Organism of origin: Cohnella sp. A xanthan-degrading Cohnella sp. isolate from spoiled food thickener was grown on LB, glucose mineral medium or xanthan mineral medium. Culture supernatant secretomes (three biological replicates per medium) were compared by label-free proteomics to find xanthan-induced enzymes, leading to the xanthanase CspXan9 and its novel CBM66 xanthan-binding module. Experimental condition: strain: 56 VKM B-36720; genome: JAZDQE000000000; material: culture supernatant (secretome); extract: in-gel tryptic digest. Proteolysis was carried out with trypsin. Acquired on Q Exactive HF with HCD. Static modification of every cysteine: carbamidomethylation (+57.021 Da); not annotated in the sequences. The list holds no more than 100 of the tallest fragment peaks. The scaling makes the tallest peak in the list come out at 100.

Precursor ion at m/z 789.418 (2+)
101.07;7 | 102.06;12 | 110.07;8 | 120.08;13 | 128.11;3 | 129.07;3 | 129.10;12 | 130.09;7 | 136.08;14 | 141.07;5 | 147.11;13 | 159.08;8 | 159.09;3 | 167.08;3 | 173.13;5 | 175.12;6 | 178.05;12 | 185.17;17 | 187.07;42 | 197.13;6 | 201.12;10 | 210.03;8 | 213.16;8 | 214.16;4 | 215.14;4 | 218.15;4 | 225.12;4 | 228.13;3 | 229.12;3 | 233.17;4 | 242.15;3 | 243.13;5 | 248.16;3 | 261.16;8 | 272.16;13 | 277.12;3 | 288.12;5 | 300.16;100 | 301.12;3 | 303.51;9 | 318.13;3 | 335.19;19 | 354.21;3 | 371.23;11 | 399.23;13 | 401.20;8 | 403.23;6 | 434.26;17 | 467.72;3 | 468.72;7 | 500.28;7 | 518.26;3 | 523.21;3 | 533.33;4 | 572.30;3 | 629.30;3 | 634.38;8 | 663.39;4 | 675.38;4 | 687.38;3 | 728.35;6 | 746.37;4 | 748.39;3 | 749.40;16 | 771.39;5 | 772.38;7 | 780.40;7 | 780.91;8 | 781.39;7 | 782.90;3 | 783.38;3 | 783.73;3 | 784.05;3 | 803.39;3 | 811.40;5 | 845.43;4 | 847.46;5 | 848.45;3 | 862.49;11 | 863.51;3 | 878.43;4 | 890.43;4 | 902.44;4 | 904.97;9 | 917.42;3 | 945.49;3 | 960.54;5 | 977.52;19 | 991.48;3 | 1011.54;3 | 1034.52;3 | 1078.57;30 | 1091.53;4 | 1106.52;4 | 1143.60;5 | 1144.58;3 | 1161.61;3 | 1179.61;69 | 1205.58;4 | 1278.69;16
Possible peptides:
- GQ[+0.9840]LVTTDIDTVVSTK (98%)
PTMs: deamidation on Q2
Molecular formula: C67H116N16O27
Matched intensity: 61%
Backbone bonds with an ion: 13 of 14
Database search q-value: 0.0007
Protein: ATP-dependent 6-phosphofructokinase (pfkA, A0ABT6TF56)
Location: 292-306
Precursor neutral mass: 1576.821 Da
Stretches of unproven order: G1-Q2
Interpreted peaks:
300.16  b3
1179.61  y11
187.07  b2
1078.57  y10
977.52  y9
335.19  y3
434.26  y4
185.17  internal-LV-28
1278.69  y12
749.40  y7
272.16  a3
399.23  b4
147.11  y1
129.10  y1-18
862.49  y8
371.23  a4
201.12  internal-VT
213.16  internal-LV
780.91  p-17^2
159.08  a2
634.38  y6
500.28  b5
130.09  y1-17
173.13  internal-VT-28
243.13  internal-Q[+0.9840]L
215.14  internal-Q[+0.9840]L-28
533.33  y5
248.16  y2
229.12  internal-DI
1144.58  b11
1161.61  y11-18
687.38  y13-18^2
318.13  internal-TTD